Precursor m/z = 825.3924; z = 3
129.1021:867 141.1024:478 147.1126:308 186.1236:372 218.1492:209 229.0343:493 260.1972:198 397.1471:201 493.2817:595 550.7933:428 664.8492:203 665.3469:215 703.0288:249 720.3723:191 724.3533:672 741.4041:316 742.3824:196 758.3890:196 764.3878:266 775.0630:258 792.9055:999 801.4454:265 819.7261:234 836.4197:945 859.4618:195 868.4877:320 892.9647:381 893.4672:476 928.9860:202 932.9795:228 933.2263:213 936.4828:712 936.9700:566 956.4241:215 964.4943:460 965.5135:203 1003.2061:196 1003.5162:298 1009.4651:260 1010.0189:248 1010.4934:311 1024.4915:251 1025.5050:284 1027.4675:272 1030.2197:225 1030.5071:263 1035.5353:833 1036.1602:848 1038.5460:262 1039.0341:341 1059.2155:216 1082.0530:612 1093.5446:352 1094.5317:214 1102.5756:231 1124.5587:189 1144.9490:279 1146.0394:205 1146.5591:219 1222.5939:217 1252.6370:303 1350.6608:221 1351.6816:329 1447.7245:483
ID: (+57.02)-KFC(+57.02)DYGKAPGAEEYAQQDVLK (prob. 60%); else K(+57.02)FC(+57.02)DYGKAPGAEEYAQQDVLK (prob. 15%)
Same sequence; the site is what is uncertain.
Observed mass: 2473.155 Da
What each peak is, assuming the first:
ion	m/z
y1-18	129.1021
y13(2+)	724.3533
y13	1447.7245
y8	964.4943
b1	186.1236
y9	1093.5446
y1	147.1126
b8	1027.4675
y7	801.4454
b8-18	1009.4651
precursor-17(3+)	819.7261
y12	1350.6608
y10	1222.5939
b7	956.4241
y2	260.1972

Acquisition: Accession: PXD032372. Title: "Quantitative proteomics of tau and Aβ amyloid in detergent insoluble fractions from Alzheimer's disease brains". The sample originates from Homo sapiens. The sample: material: frontal cortex; clinical group: Alzheimer's disease. Enzymatic digestion was performed using Lys-N. Instrument and fragmentation method: Orbitrap Eclipse, HCD.